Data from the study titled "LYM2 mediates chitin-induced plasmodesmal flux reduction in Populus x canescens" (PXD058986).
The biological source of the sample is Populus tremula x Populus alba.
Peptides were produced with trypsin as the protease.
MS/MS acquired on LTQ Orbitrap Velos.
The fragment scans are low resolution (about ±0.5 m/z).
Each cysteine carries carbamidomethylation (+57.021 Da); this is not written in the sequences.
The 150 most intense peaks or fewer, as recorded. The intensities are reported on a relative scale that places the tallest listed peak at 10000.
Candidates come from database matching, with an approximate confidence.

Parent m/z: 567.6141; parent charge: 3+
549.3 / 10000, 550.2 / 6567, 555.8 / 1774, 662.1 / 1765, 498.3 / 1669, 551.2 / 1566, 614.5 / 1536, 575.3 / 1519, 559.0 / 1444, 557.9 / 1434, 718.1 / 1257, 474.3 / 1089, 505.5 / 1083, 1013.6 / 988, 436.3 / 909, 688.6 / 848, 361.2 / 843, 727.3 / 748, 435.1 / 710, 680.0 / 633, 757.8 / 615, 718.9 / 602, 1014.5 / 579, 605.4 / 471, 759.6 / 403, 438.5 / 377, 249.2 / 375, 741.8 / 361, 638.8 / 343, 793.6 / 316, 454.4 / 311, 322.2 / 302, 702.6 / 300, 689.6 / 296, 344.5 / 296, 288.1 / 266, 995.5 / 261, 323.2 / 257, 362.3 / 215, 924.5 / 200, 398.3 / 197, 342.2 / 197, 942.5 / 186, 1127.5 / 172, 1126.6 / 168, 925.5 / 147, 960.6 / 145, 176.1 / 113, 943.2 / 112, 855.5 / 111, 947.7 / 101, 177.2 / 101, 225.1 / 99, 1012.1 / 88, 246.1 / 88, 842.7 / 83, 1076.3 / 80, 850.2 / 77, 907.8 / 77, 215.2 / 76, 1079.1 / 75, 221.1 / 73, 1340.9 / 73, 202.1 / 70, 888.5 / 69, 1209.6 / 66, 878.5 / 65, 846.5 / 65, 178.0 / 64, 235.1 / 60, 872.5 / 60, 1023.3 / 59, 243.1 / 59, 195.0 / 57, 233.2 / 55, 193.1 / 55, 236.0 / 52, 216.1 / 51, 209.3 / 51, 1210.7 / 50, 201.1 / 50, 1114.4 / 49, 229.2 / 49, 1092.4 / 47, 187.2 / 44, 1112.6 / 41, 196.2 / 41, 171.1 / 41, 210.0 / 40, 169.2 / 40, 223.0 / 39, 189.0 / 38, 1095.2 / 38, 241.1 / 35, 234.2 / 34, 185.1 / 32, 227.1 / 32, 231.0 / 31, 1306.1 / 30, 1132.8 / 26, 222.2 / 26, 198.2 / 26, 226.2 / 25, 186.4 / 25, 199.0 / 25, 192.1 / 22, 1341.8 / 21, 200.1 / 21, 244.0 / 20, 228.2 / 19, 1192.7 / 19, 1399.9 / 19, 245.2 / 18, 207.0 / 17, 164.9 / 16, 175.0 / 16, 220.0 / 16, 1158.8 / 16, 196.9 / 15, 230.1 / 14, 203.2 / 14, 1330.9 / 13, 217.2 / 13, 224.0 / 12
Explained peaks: 249.2 = b2; 288.1 = y4++; 361.2 = y2; 362.3 = y2 isotope; 474.3 = y3; 498.3 = b10-H2O++; 575.3 = y4; 605.4 = b12-H2O++; 614.5 = b12++; 662.1 = b13-H2O++; 688.6 = y5; 689.6 = y5 isotope; 718.1 = y13-H2O++; 727.3 = y13++; 759.6 = y6; 995.5 = b10-H2O; 1013.6 = b10
Possible identities:
- FTSAFDDASALTLWR [99%]
Mass error: -0.1 ppm
Matched intensity: 29%
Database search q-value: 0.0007
Neutral mass: 1699.820 Da